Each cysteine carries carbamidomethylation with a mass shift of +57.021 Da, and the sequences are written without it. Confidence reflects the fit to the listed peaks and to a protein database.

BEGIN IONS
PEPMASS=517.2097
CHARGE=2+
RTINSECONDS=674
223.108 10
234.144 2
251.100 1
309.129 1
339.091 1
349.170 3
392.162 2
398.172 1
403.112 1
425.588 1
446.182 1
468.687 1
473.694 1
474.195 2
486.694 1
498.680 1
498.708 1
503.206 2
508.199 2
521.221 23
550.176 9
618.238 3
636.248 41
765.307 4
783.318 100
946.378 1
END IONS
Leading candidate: SYFDGDN(+0.98)SK (0.98)
Molecular formula: C44H60N10O19
Calculated monoisotopic mass: 1032.4036 Da
Matched intensity: 91%
Bond coverage: 6 of 8
Protein: chitinase (DAPK24_050700, A0AAV5RBX2)
Organism: Pichia kluyveri
Matched peaks: {"234.144": "y2", "349.170": "y3", "521.221": "y5", "636.248": "y6", "783.318": "y7", "392.162": "y7^2", "946.378": "y8", "473.694": "y8^2", "251.100": "b2", "398.172": "b3", "503.206": "y5-H2O", "618.238": "y6-H2O", "765.307": "y7-H2O", "223.108": "a2", "508.199": "p-H2O^2", "403.112": "internal DGDN(+0.98)"}

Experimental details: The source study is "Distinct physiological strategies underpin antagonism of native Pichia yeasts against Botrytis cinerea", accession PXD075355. The study covers Pichia kudriavzevii and Pichia kluyveri. Recorded for this sample: material: cells from culture; treatment: mono-culture. The sample was digested using trypsin. Measurements were performed with timsTOF Pro as the instrument.